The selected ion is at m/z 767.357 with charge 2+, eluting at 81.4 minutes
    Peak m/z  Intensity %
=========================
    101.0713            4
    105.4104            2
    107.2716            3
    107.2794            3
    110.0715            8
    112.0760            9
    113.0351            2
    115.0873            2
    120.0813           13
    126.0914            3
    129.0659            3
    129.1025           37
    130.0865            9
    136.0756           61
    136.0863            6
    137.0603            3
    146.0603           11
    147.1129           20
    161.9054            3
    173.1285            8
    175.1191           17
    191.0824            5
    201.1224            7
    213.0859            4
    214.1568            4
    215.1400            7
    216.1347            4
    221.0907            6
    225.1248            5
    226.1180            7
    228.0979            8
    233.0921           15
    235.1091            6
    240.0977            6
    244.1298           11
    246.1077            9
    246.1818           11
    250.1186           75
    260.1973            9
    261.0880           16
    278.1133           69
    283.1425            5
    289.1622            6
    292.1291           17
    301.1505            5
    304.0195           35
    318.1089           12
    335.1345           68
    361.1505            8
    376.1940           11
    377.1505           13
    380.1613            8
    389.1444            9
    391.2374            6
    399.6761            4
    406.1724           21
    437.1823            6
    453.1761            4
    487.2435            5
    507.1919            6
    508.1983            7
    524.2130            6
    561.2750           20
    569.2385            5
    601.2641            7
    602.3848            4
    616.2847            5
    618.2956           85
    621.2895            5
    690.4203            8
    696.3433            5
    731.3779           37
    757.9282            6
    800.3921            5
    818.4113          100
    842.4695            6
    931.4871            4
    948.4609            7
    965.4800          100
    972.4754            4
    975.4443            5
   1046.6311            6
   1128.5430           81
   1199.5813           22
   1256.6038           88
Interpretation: NYGAYFSIGGQSNR [confident]
Molecular formula: C67H96N20O22 | Matched intensity: 70% | Backbone bonds with an ion: 11 of 13 | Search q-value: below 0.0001 | Protein: TonB-dependent receptor (HCBAA847_1016, A0AAI8MMY8) | Location: 185-198 | Organism: Helicobacter cinaedi
What each peak is: [(101.0713, "Imm-Q"), (120.0813, "Imm-F"), (129.0659, "int. GA"), (136.0756, "Imm-Y"), (173.1285, "int. SI-CO"), (175.1191, "y1"), (201.1224, "int. SI"), (221.0907, "int. YG"), (235.1091, "int. AY"), (250.1186, "a2"), (261.0880, "b2-NH3"), (278.1133, "b2"), (289.1622, "y2"), (292.1291, "int. YGA"), (318.1089, "b3-NH3"), (335.1345, "b3"), (376.1940, "y3"), (389.1444, "b4-NH3"), (406.1724, "b4"), (561.2750, "y5"), (569.2385, "b5"), (601.2641, "y6-NH3"), (618.2956, "y6"), (731.3779, "y7"), (818.4113, "y8"), (948.4609, "y9-NH3"), (965.4800, "y9"), (1128.5430, "y10"), (1199.5813, "y11"), (1256.6038, "y12")]

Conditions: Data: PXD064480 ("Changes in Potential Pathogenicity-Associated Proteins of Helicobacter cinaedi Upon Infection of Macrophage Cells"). The origin of the sample is Helicobacter cinaedi CCUG 18818 = ATCC BAA-847. Enzyme used for proteolysis: trypsin. These spectra were measured on Q Exactive HF.